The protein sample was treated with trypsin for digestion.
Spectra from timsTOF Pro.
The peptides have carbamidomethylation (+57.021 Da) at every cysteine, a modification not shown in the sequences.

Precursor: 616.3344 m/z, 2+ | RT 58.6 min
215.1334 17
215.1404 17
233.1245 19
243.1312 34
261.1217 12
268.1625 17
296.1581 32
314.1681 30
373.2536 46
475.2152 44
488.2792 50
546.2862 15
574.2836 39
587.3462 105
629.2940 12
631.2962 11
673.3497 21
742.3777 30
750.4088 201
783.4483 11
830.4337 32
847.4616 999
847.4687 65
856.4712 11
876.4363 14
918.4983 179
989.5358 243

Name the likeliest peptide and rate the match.
ELAAPYVDVVR
Assignment confidence: 99%

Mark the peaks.
989.5358 y9
750.4088 y6
918.4983 y8
587.3462 y5
847.4687 y7
488.2792 y4
373.2536 y3
475.2152 int(PYVD)
574.2836 int(PYVDV)
243.1312 b2
830.4337 y7-NH3
296.1581 b3-H2O
314.1681 b3
673.3497 int(PYVDVV)
233.1245 int(PY-CO)
215.1404 a2
261.1217 int(PY)

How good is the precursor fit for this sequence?
The error is -5.3 ppm, given a calculated m/z of 616.3377.

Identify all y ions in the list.
y3, y4, y5, y6, y7, y8 and y9.